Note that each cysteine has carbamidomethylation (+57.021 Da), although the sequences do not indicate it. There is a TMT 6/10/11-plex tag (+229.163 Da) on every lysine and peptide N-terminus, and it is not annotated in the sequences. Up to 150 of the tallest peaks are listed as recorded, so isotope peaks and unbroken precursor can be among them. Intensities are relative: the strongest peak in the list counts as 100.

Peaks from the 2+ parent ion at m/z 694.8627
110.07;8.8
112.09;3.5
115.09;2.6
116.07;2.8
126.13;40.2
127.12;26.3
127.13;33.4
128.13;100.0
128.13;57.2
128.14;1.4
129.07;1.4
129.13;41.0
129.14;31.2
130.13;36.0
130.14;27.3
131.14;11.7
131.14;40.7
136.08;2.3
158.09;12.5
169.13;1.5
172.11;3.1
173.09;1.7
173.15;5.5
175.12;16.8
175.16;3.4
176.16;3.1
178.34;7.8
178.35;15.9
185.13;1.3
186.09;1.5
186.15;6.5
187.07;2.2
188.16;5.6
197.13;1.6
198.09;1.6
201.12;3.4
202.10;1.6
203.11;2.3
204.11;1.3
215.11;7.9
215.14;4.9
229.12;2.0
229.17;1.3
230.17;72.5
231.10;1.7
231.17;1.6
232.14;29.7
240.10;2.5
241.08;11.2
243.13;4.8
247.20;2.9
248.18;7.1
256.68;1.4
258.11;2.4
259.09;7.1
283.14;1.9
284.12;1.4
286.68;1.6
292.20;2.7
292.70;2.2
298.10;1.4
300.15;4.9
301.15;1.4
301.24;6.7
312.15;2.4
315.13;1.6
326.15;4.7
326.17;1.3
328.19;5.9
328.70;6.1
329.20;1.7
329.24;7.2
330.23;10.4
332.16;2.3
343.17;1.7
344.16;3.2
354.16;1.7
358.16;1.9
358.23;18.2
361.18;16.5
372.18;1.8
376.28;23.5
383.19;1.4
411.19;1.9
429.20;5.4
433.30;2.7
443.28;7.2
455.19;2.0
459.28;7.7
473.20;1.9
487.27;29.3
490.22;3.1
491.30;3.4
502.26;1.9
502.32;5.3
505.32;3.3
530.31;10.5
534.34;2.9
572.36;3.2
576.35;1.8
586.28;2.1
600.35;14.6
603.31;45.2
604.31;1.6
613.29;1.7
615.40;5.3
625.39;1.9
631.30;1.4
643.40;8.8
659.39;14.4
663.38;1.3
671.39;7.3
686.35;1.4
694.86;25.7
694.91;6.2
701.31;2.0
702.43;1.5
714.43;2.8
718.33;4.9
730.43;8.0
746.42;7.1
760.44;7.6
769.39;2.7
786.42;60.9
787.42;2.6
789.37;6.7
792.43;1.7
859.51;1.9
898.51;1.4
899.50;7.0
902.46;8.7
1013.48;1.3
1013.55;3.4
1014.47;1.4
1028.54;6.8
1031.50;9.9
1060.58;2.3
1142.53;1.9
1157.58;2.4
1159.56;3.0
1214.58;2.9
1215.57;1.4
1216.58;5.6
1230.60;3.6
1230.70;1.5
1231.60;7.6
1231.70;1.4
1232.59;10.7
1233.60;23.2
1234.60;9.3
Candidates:
1) QEIADIEEGR [near certain]
PTMs: only the fixed ones; Calculated mass: 1387.7146 Da; Bond coverage: 9 of 9; Observed mass: 1387.711 Da
Annotation:
y1 175.12
y2 232.14
y3 361.18
y4 490.22
y5 603.31
y6 718.33
y7 789.37
y8 902.46
y9 1031.50
b1 358.23
b2 487.27
b3 600.35
b4 671.39
b5 786.42
b6 899.50
b7 1028.54
b8 1157.58
y1-NH3 158.09
y2-NH3 215.11
y3-H2O 343.17
y3-NH3 344.16
y4-NH3 473.20
y5-NH3 586.28
y6-NH3 701.31
y9-NH3 1014.47
b5-NH3 769.39
a1 330.23
a2 459.28
a3 572.36
precursor-NH3++ 686.35
precursor++ 694.86
int IA 185.13
int AD 187.07
int DI-CO 201.12
int EI-CO 215.14
int DI 229.12
int EE-CO 231.10
int EE-H2O 241.08
int EI 243.13
int EE 259.09
int IAD 300.15
int IEE-H2O 354.16
int DIE 358.16
int IEE 372.18
int EIAD 429.20
imm(R-NH3) 112.09
intact tag 230.17
reporter ion 126.13
reporter ion 127.12
reporter ion 127.13
reporter ion 128.13
reporter ion 128.13
reporter ion 128.14
reporter ion 129.13
reporter ion 129.14
reporter ion 130.13
reporter ion 130.14
reporter ion 131.14
reporter ion 131.14
intact tag 13C 231.17
y5 13C 604.31
b5 13C 787.42
Likely co-fragmented peptide: VNSLSPADK, charge 2, m/z 694.91; its peaks: y1 376.28, b2 443.28, y2 491.30, b3 530.31, b4 643.40, y4 659.39, b5 730.43, y5 746.42, y6 859.51, b7 898.51, b8 1013.55, y8 1060.58

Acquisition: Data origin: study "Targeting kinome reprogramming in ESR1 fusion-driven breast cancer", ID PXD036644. The study's record names Homo sapiens and Mus musculus. Cryo-pulverized tumors lysed in 8M urea, LysC/trypsin digested, TMT11 labelled, high-pH RP fractionated (96 to 25 fractions); Fe-NTA phosphopeptide enrichment; Easy-nLC 1200 with Orbitrap Fusion Lumos, HCD. Recorded for this sample: material: patient-derived xenograft tumor; clinical group: ER-positive breast cancer; fraction: 04. enzyme=trypsin. Frag. method: HCD.